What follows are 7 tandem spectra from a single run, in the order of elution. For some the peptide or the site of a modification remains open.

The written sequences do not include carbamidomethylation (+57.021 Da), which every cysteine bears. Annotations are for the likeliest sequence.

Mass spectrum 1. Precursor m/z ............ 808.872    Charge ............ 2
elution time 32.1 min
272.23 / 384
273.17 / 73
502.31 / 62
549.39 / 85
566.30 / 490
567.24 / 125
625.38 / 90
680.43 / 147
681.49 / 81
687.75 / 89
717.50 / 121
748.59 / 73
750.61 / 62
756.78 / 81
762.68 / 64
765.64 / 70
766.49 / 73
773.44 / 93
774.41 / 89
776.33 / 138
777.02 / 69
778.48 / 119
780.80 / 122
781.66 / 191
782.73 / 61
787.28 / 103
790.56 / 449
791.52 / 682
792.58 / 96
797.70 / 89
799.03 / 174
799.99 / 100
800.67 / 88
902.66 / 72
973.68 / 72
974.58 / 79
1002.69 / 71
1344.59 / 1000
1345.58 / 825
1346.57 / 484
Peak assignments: nothing assigned
Peptide matches: not identified
Precursor neutral mass: 1615.729 Da

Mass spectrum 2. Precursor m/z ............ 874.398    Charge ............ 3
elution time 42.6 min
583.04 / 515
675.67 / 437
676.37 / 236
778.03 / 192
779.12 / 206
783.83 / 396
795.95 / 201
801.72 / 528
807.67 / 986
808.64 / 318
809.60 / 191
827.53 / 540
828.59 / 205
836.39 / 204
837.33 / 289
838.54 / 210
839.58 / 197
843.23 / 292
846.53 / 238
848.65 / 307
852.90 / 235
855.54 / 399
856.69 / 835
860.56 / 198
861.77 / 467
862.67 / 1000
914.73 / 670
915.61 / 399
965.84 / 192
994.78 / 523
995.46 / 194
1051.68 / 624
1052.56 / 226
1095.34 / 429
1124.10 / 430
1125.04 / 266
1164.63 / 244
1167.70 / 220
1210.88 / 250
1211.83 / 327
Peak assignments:
  1164.63 y11
  583.04 y11++
  783.83 y15++
  827.53 y16++ +S
  914.73 y18++ +SS
  994.78 y19++ +C
  1051.68 y20++ +N
  1095.34 y21++ +S
  1210.88 y24++ +SSG
  807.67 y24+++
  836.39 y25+++ +S
  848.65 b18++
  675.67 y13++ or y6
Peptide matches:
- LSSSGSNCSSSSEGEPAALHAGICVR as its M+1 isotope (45%)
- LSSSGSN[Deamidated]CSSSSEGEPAALHAGICVR (40%)
A deamidated peptide is hard to tell from a heavier isotope of the unmodified one.
Protein's organism: Mus musculus | Precursor neutral mass: 2620.172 Da (M+1 peak)

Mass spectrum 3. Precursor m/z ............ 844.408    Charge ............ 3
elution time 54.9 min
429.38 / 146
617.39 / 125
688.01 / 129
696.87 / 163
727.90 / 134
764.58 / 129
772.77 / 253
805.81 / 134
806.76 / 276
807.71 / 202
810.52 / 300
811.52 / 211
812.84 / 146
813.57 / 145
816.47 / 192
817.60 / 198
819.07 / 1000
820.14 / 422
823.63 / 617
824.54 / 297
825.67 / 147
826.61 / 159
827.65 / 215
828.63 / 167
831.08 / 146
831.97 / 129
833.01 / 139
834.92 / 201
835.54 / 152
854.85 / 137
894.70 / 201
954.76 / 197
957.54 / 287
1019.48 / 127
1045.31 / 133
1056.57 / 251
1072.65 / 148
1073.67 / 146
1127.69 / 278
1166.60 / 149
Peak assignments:
  764.58 y7
  1166.60 y11
  696.87 y13++ +PE
  819.07 y15++ +PM[Oxidation]
  854.85 y16++ +A
  954.76 y18++ +TV
  823.63 b8
  894.70 b9 +A
  824.54 b8 iso1
Peptide matches:
- NLPAVQTVAPM[Oxidation]PEDSAENMSITAK as its M+1 isotope (65%)
- N[Deamidated]LPAVQTVAPM[Oxidation]PEDSAENMSITAK (10%)
A deamidated peptide is hard to tell from a heavier isotope of the unmodified one.
Precursor neutral mass: 2530.202 Da (M+1 peak)

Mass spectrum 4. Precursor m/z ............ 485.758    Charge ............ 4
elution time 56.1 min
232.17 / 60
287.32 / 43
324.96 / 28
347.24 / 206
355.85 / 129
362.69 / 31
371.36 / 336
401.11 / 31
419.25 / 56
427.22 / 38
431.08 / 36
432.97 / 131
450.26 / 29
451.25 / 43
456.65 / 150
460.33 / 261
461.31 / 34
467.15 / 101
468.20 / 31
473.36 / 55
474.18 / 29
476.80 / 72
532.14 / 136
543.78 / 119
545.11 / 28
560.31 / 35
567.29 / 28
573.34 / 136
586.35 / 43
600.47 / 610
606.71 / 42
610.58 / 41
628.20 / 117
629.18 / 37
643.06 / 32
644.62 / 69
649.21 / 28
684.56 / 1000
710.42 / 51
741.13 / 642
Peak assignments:
  232.17 y2 +GR
  347.24 y3 +D
  460.33 y4 +L
  573.34 y5 +L
  371.36 y7++ +PA
  543.78 b9++
  600.47 b10++ +I
  432.97 b11+++ +P
  684.56 b12++ +A
  456.65 b12+++
  741.13 b13++ +L
  532.14 b14+++ or y10-H2O++
  461.31 y4 iso1
Peptide matches:
- LHFHNPNPEIPALLDGR (99%)
Explained intensity: 75% | Cleavages seen: 7 of 16 | Protein's organism: Mus musculus | Precursor neutral mass: 1939.003 Da | Peptide ends: one end was not made by the enzyme

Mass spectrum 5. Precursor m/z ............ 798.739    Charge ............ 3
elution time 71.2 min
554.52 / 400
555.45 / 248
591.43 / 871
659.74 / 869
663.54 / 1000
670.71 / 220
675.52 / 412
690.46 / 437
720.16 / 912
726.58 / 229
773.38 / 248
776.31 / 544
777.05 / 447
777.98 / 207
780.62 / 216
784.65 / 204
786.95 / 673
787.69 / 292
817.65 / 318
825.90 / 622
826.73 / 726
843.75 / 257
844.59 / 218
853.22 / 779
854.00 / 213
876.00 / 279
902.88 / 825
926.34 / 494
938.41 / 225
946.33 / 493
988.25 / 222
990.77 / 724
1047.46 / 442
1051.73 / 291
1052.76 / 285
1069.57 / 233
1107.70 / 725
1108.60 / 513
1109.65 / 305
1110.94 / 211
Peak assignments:
  591.43 y5
  690.46 y6 +V
  663.54 y12++
  720.16 y13++ +I
  776.31 y14++ +L
  825.90 y15++ +V
  926.34 y17++ +TV
  990.77 y18++ +E
  1047.46 y19++ +L
  1069.57 b10
  817.65 b15++
  853.22 b16++ +A
  902.88 b17++ +V
  946.33 b18++ +S
  1110.94 b21++ +TEV
  938.41 b9-H2O
  675.52 b13-H2O++
Peptide matches:
- SDVLETVVLINPSDEAVSTEVR with a sodium ion in place of a proton (+21.982 Da); the site is not settled (40%)
Precursor neutral mass: 2393.195 Da

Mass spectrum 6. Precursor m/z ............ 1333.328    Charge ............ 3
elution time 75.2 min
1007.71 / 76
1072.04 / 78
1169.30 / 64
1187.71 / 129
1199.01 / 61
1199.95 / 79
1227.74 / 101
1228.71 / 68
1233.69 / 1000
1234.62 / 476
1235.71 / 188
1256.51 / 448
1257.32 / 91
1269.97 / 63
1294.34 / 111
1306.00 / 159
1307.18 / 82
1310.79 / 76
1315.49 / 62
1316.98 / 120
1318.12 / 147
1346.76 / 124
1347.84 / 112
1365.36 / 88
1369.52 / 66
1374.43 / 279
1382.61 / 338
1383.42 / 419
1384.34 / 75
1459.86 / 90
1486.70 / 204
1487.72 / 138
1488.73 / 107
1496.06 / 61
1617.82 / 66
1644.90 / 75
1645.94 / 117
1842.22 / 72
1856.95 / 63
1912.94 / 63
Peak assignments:
  1007.71 y9
  1233.69 y11 +PE
  1346.76 y12 +L
  1459.86 y13 +L
  1644.90 y15 +GQ
  1227.74 y24++
  1256.51 y25++ +G
  1306.00 y26++ +V
  1856.95 y37++
  1486.70 b14
  1269.97 b26++
  1382.61 b28++ +LL
  1234.62 y11 iso1
  1347.84 y12 iso1
  1487.72 b14 iso1
Peptide matches:
- M[Oxidation]HSAVDCN[Deamidated]GVVSLVGGPSALTSPVGQLLPEGTTTETEIR as its M+1 isotope (85%)
Explained intensity: 56% | Cleavages seen: 9 of 38 | Protein's organism: Mus musculus | Precursor neutral mass: 3996.962 Da (M+1 peak)

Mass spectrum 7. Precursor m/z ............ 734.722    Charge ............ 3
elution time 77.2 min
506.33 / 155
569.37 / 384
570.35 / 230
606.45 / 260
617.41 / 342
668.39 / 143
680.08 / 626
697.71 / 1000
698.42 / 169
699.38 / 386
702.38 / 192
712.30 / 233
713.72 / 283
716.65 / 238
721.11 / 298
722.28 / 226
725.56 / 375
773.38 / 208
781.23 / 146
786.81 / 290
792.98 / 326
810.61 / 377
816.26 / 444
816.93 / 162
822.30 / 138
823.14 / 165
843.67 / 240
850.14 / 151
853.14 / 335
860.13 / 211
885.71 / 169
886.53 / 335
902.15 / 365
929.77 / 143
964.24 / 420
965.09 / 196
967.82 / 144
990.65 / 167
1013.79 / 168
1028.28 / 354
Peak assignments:
  617.41 y5
  843.67 y7 +IL
  990.65 y8 +F
  606.45 b10++
  680.08 b11++ +F
  792.98 b13++ +IL
  850.14 b14++ +N
  1028.28 b17++ +NLE
Peptide matches:
- TQLLHVFQEDFILNNLEK as its M+1 isotope (30%)
- TQ[Deamidated]LLHVFQEDFILNNLEK (5%)
A deamidated peptide is hard to tell from a heavier isotope of the unmodified one.
Precursor neutral mass: 2201.144 Da (M+1 peak)

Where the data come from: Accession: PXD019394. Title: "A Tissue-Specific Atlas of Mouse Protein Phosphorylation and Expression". organism=Mus musculus. Tissue protein extracts separated by SDS-PAGE (65 µg), gel slices digested in-gel with trypsin; phosphopeptides enriched by SCX fractionation and IMAC; LC-MS/MS on LTQ-Velos-Orbitrap. Proteins were cut into peptides with trypsin. The method of fragmentation was CID. MS2 resolution: low (0.5 m/z tolerance).